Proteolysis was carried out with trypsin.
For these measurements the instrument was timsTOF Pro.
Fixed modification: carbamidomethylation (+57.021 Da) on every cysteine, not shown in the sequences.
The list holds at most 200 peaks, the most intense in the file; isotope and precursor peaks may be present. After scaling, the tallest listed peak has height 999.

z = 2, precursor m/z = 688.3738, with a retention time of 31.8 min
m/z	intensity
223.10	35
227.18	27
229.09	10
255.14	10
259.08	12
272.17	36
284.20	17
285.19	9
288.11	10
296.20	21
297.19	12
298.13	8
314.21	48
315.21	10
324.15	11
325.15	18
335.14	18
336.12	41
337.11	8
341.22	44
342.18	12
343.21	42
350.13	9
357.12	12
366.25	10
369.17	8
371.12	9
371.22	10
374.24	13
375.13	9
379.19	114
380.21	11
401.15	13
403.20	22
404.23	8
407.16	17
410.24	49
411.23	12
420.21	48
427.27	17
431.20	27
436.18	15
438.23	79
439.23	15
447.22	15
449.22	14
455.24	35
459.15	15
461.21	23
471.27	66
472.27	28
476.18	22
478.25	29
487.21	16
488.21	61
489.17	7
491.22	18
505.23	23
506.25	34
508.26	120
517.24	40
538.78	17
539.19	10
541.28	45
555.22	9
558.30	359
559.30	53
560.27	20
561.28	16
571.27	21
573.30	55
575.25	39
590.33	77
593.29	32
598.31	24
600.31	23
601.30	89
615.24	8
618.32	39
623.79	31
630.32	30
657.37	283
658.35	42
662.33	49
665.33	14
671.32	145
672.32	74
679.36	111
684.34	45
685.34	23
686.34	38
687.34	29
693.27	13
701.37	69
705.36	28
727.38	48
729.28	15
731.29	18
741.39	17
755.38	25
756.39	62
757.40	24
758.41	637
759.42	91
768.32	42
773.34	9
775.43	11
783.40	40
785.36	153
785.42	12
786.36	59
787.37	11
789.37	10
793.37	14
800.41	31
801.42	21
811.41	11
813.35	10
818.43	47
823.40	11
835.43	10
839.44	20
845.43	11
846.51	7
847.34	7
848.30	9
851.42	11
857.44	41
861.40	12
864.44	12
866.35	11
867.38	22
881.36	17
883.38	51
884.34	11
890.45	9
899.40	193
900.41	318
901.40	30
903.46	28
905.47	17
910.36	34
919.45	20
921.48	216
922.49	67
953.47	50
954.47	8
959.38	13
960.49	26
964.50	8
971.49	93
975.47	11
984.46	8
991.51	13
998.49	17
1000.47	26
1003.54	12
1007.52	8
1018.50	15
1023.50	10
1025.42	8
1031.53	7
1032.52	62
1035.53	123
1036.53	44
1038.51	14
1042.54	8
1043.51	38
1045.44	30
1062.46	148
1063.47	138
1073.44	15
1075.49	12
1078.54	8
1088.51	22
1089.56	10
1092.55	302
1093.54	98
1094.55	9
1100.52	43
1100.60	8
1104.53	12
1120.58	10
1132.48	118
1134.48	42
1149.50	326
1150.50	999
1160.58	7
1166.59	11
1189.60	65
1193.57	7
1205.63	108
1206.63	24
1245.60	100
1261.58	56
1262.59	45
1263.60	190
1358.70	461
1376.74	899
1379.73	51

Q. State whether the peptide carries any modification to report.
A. The answer is no.

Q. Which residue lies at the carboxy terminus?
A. Arginine, R.

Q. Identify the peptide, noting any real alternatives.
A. LGIGNYTVSQAPR (0.99)

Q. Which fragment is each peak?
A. 272.17 (y(2)); 343.21 (y(3)); 471.27 (y(4)); 558.30 (y(5)); 657.37 (y(6)); 758.41 (y(7)); 921.48 (y(8)); 1035.53 (y(9)); 1092.55 (y(10)); 1205.63 (y(11)); 284.20 (b(3)); 341.22 (b(4)); 618.32 (b(6)); 818.43 (b(8)); 905.47 (b(9)); 255.14 (y(2)-NH3); 541.28 (y(5)-NH3); 741.39 (y(7)-NH3); 903.46 (y(8)-H2O); 1018.50 (y(9)-NH3); 1075.49 (y(10)-NH3); 1245.60 (y(12)-NH3); 438.23 (b(5)-NH3); 600.31 (b(6)-H2O); 601.30 (b(6)-NH3); 701.37 (b(7)-H2O); 800.41 (b(8)-H2O); 590.33 (a(6)); 679.36 (precursor-H2O++); 439.23 (b(5)-NH3 isotope); 559.30 (y(5) isotope); 759.42 (y(7) isotope); 801.42 (b(8)-H2O isotope); 1036.53 (y(9) isotope); 1093.54 (y(10) isotope); 1094.55 (y(10) 2nd isotope); 1206.63 (y(11) isotope)
Probably mixed in: IISYNNYEGFR [z=2] - 227.18 (b(2)); 314.21 (b(3)); 671.32 (y(5)); 705.36 (b(6)); 785.36 (y(6)); 899.40 (y(7)); 1062.46 (y(8)); 1149.50 (y(9))